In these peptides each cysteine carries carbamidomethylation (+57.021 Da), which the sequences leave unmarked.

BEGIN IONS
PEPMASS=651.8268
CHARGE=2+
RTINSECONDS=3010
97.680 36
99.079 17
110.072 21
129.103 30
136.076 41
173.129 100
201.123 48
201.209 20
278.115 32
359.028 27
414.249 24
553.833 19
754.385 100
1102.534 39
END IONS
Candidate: TVYNAPQDAPAR (0.90)
Mods: none
Share of listed intensity explained: 69%
Cleavages seen: 3 of 11
Protein's organism: Leishmania tarentolae
Neutral mass: 1301.639 Da
Explained peaks:
m/z 136.076: Y immonium
m/z 173.129: a2+
m/z 201.123: b2+
m/z 278.115: internal YN
m/z 414.249: y4+
m/z 754.385: y7+
m/z 1102.534: y10+

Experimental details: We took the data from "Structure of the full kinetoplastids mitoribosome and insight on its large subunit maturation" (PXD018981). Species in the dataset: Leishmania tarentolae and Trypanosoma cruzi cruzi. The proteins underwent trypsin digestion. Data were collected on Q Exactive.